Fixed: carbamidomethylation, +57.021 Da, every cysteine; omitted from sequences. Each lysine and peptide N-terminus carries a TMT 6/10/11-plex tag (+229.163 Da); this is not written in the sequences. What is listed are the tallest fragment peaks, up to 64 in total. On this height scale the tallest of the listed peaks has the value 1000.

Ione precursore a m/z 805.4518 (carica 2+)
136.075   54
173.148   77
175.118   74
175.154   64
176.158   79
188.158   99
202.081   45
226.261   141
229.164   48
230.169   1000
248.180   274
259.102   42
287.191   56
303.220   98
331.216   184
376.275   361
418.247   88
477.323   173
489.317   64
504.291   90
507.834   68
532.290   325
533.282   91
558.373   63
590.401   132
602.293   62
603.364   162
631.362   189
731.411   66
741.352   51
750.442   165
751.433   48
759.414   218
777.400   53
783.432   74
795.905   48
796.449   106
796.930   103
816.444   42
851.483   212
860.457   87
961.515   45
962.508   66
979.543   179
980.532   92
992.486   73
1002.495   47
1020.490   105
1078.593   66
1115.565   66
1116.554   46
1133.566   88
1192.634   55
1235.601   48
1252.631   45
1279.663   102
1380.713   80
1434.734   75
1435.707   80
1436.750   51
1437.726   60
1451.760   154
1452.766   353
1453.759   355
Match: TSNVQTCLTK 99%
Molecular formula: C62[13C]8H122N16[15N]2O22S
Theoretical neutral mass: 1608.8911 Da
Explained intensity: 59%
Bonds covered: 9 of 9
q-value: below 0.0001
Taxon: Homo sapiens
Residues the ladder does not order: none
Peak assignments: 202.081 is int. SN; 230.169 is cleaved tag; 303.220 is a1; 331.216 is b1; 376.275 is y1; 418.247 is b2; 477.323 is y2; 504.291 is a3; 532.290 is b3; 590.401 is y3; 603.364 is a4; 631.362 is b4; 750.442 is y4; 759.414 is b5; 796.449 is p-H2O²⁺; 796.930 is p-NH3²⁺; 851.483 is y5; 860.457 is b6; 961.515 is y6-H2O; 962.508 is y6-NH3; 979.543 is y6; 1002.495 is b7-H2O; 1020.490 is b7; 1078.593 is y7; 1115.565 is b8-H2O; 1116.554 is b8-NH3; 1133.566 is b8; 1192.634 is y8; 1279.663 is y9

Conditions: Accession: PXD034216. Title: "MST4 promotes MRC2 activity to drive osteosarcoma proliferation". The origin of the sample is Homo sapiens. Experimental condition: strain: SaOS-2; material: osteosarcoma cells; tmt mix: MST4 overexpression and empty vector control, three replicates each. Proteolysis was carried out with trypsin. Acquired on Orbitrap Fusion with HCD.